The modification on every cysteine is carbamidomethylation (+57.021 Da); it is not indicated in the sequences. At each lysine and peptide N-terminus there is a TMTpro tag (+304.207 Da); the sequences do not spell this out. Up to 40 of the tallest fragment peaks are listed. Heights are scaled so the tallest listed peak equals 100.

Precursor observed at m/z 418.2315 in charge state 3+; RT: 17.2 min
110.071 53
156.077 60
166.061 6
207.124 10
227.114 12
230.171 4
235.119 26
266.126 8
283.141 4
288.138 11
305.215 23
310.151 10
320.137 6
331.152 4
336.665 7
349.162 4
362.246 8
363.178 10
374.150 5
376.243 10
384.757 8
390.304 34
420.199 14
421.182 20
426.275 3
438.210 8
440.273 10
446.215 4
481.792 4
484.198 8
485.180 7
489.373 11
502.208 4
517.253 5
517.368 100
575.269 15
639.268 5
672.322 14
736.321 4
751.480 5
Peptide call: LVPHQM[Oxidation]AH (high)
Elemental formula: C49[13C]7H90N14[15N]2O14S
Calculated monoisotopic mass: 1251.6719 Da
Mass error: +0.6 ppm
Matched intensity: 83%
Bond coverage: 6 of 7
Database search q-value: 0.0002
Peaks accounted for:
imm H	110.071
y1	156.077
int. PH-CO	207.124
y2	227.114
int. PH	235.119
int. HQ	266.126
y5-CH4SO²⁺	288.138
cleaved tag	305.215
y3-CH4SO	310.151
y5²⁺	320.137
int. PHQ	363.178
y3	374.150
b4²⁺	376.243
a1	390.304
y4-CH4SO	438.210
b5²⁺	440.273
y4-H2O	484.198
y4-NH3	485.180
a2	489.373
y4	502.208
b2	517.368
y5-CH4SO	575.269
y5	639.268
y6-CH4SO	672.322
y6	736.321
b4	751.480

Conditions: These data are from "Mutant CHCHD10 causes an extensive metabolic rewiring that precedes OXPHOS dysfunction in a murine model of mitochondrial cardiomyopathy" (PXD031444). Biological source: Mus musculus. Sample details: material: heart. Peptides were generated by digestion with trypsin. Instrument and fragmentation method: Orbitrap Fusion Lumos, HCD.